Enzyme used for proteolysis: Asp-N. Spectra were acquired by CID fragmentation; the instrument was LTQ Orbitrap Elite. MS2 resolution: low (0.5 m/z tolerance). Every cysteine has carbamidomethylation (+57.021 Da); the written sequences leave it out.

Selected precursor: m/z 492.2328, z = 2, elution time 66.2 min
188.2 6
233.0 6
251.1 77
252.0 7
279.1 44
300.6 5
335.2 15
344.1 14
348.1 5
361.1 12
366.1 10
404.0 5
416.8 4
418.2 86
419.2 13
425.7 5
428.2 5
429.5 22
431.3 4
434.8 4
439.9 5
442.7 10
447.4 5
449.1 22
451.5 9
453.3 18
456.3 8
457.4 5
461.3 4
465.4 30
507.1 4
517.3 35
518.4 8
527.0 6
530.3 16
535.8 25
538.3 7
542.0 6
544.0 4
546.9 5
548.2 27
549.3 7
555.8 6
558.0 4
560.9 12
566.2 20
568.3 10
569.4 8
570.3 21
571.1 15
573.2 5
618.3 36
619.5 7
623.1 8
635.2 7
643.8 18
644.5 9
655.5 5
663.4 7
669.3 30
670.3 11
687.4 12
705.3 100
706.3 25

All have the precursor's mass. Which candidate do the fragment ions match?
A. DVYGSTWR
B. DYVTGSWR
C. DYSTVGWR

Choose C, DYSTVGWR. Match counts for b and y ions: 4 for A, 6 for B and 10 for C.

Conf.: 99%
Ion assignments:
a2 251.1
b2 279.1
y2-NH3 or y6-H2O++ 344.1
b3-H2O 348.1
y2 361.1
b3 366.1
y3 418.2
y3 iso1 419.2
b4-H2O 449.1
y4 517.3
y4 iso1 518.4
b5-H2O 548.2
b5-H2O iso1 549.3
b5 566.2
y5 618.3
b6 623.1
y6 705.3
y6 iso1 706.3